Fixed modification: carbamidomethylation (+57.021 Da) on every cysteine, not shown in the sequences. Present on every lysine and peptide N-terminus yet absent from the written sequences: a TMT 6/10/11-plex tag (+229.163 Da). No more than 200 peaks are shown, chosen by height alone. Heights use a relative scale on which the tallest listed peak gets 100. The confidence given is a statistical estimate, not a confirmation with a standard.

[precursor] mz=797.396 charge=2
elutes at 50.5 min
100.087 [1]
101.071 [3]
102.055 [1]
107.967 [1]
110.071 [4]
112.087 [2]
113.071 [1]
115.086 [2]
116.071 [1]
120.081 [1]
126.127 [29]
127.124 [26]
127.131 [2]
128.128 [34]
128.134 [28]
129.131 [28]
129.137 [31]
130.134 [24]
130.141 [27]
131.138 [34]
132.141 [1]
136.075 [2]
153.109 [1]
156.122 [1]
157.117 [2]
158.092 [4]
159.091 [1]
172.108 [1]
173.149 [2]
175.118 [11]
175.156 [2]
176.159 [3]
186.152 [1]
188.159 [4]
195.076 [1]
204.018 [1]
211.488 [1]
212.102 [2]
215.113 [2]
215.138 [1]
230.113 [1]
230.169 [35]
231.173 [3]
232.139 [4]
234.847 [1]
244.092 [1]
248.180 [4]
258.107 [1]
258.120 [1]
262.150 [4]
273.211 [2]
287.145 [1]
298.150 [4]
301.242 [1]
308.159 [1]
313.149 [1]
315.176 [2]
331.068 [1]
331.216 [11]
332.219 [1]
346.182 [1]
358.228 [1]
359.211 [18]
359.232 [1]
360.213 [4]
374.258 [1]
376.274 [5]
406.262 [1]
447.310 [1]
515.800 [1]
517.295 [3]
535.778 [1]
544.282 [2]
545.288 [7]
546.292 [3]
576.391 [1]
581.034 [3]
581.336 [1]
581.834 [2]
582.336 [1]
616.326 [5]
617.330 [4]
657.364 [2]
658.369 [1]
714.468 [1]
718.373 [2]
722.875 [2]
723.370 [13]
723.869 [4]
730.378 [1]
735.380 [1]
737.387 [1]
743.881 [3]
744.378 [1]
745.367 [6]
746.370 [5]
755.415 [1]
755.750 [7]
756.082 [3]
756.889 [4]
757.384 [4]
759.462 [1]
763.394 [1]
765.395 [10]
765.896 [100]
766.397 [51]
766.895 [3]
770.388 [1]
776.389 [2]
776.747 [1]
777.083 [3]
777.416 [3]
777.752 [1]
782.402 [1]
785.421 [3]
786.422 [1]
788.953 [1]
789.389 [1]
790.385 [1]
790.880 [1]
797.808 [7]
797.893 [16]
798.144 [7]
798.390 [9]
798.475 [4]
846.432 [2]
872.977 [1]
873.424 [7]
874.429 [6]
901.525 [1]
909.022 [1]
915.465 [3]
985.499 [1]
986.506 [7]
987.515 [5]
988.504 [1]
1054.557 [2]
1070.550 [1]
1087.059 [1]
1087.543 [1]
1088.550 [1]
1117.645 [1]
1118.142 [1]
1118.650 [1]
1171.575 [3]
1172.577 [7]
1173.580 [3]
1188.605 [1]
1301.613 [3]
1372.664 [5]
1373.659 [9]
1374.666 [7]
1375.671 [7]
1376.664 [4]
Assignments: 101.071 (immonium Q), 102.055 (immonium E), 112.087 (immonium R-NH3), 126.127 (tag reporter), 127.124 (tag reporter), 127.131 (tag reporter), 128.128 (tag reporter), 128.134 (tag reporter), 129.131 (tag reporter), 129.137 (tag reporter), 130.134 (tag reporter), 130.141 (tag reporter), 131.138 (tag reporter), 132.141 (tag reporter isotope), 158.092 (y(1)-NH3), 159.091 (immonium W), 175.118 (y(1)), 215.113 (y(2)-NH3), 230.169 (intact tag), 231.173 (intact tag isotope), 232.139 (y(2)), 315.176 (y(3)-CH4SO), 331.216 (a(1)), 332.219 (a(1) isotope), 359.211 (b(1)), 360.213 (b(1) isotope), 517.295 (a(2)), 544.282 (y(5)-CH4SO), 545.288 (b(2)), 546.292 (b(2) isotope), 616.326 (b(3)), 617.330 (b(3) isotope), 657.364 (y(6)-CH4SO), 658.369 (y(6)-CH4SO isotope), 745.367 (b(4)), 746.370 (b(4) isotope), 765.395 (precursor-CH4SO^2), 785.421 (y(7)-CH4SO), 786.422 (y(7)-CH4SO isotope), 873.424 (b(5)), 874.429 (b(5) isotope), 985.499 (y(9)-CH4SO), 986.506 (b(6)), 987.515 (b(6) isotope), 1171.575 (y(10)-CH4SO)
Rank 1: EWAEQLTQM(ox)GR
Confidence: very strong, 99%
PTMs: oxidation on M9
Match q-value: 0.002
Protein match: SURP and G-patch domain-containing protein 1 (Sugp1, Q8CH02)
Protein positions: 508-518
Taxon: Mus musculus
Measured neutral mass: 1592.777 Da

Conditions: Sample from Mus musculus. Experimental condition: material: CD4+ T cell blasts; extract: streptavidin affinity purification; mixed: p110δ-AviTag vs control pull-down, unstimulated vs TCR-stimulated. Digestion: trypsin. The peptide ions were fragmented by HCD; the mass spectrometer was Q Exactive Plus.